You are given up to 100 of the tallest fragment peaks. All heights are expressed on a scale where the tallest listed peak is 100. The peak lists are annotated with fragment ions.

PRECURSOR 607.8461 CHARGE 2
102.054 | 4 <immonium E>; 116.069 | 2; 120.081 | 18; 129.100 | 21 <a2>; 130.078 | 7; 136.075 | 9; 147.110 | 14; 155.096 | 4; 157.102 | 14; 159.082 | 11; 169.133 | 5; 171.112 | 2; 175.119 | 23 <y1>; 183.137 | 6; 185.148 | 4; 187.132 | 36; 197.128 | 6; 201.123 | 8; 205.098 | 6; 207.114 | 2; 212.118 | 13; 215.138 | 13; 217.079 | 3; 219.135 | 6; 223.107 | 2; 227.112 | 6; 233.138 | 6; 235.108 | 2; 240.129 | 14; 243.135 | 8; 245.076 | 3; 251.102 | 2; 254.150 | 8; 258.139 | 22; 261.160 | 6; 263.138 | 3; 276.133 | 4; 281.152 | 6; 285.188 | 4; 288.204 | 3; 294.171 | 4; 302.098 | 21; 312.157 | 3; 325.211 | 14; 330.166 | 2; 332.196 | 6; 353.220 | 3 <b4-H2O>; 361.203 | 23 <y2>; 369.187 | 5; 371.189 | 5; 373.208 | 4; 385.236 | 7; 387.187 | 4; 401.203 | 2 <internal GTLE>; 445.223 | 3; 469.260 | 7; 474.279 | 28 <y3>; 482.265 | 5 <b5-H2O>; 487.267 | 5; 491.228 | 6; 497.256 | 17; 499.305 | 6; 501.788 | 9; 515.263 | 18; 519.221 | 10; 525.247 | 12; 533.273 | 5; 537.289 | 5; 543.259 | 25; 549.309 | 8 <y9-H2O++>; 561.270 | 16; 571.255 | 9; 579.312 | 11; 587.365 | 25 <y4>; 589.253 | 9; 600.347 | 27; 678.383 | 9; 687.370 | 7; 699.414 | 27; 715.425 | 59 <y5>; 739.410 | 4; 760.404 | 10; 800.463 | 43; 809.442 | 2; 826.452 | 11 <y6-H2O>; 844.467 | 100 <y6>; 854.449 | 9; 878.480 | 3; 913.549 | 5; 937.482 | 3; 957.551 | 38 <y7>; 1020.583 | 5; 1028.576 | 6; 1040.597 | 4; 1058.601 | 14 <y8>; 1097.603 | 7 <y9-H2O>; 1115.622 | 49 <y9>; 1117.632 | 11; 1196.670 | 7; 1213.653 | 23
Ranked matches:
1. VGTLEQILWR 99%
Elemental formula: C56H91N15O15
Calculated monoisotopic mass: 1213.6819 Da
Error: -3.5 ppm
Intensity explained: 36%
Bond coverage: 9 of 9
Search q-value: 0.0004
Neutral mass: 1213.678 Da

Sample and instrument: Proteins were subjected to digestion with trypsin.